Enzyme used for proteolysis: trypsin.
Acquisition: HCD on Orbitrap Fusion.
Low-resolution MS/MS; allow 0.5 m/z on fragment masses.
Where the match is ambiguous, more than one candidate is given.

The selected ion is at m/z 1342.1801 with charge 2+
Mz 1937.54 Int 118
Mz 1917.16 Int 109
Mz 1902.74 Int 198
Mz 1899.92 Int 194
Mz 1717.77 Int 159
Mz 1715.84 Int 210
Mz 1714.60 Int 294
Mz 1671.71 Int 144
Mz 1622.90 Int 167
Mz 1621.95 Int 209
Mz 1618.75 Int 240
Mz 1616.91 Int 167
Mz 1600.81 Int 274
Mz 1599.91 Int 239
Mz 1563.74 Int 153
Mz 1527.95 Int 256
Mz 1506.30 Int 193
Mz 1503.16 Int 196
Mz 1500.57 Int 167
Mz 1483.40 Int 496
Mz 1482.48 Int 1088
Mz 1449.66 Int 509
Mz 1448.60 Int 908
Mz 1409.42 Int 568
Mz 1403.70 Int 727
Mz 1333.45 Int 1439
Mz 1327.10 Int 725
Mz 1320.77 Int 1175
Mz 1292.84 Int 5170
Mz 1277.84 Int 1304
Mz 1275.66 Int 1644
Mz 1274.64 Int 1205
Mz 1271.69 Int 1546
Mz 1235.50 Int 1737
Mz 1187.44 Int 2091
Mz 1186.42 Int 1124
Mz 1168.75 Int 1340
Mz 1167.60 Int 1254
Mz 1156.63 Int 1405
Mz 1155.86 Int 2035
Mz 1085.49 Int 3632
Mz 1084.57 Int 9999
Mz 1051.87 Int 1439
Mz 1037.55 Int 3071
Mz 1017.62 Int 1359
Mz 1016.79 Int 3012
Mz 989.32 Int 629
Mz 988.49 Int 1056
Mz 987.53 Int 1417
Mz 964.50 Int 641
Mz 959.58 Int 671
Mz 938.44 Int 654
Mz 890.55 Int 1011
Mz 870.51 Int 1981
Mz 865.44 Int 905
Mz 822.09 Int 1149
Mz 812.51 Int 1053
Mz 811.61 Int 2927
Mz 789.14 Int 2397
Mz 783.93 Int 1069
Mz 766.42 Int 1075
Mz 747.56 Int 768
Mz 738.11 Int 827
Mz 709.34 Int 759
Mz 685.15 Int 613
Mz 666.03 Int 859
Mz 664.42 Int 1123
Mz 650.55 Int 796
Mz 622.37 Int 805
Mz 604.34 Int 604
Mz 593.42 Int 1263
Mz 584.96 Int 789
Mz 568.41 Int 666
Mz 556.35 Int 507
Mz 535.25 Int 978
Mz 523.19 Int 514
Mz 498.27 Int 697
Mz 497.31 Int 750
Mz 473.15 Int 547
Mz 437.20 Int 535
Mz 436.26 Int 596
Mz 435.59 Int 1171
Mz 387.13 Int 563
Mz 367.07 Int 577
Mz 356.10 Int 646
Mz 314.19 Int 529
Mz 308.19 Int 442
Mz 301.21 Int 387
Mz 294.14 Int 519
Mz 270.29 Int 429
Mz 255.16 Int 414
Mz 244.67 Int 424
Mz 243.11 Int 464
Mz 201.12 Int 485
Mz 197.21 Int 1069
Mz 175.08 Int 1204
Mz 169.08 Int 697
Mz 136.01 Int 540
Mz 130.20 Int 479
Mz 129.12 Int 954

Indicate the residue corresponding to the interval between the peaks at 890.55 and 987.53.
Observed difference: 96.98. Matching residue: proline (P). Residue mass: 97.05.

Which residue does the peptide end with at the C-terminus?
That is arginine (R).

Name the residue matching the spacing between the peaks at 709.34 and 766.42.
The gap amounts to 57.08; the matching residue is glycine (G) at residue mass 57.02.

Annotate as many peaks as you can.
169.08 is a2, 175.08 is y1, 197.21 is b2, 294.14 is b3, 535.25 is b5, 593.42 is y5, 604.34 is b6-H2O, 622.37 is b6, 664.42 is y6, 709.34 is b7, 766.42 is b8, 890.55 is y8, 959.58 is y19^2, 987.53 is y9, 988.49 is y9 M+1, 1037.55 is b11, 1084.57 is y10, 1085.49 is y10 M+1, 1292.84 is y26^2, 1333.45 is parent-H2O^2, 1403.70 is b15, 1599.91 is b17, 1600.81 is b17 M+1, 1899.92 is y19-H2O

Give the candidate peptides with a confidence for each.
VPPLQSSGPACPTPAPVPPPEAPSSFR - 0.99

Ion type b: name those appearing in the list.
b2, b3, b5, b6, b7, b8, b11, b15 and b17.

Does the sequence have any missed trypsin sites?
No site was missed.

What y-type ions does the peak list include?
y1, y5, y6, y8, y9, y10, y19 and y26.

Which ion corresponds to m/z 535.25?
That peak, m/z 535.25, is b5: the first 5 residues (VPPLQ), charge 1+.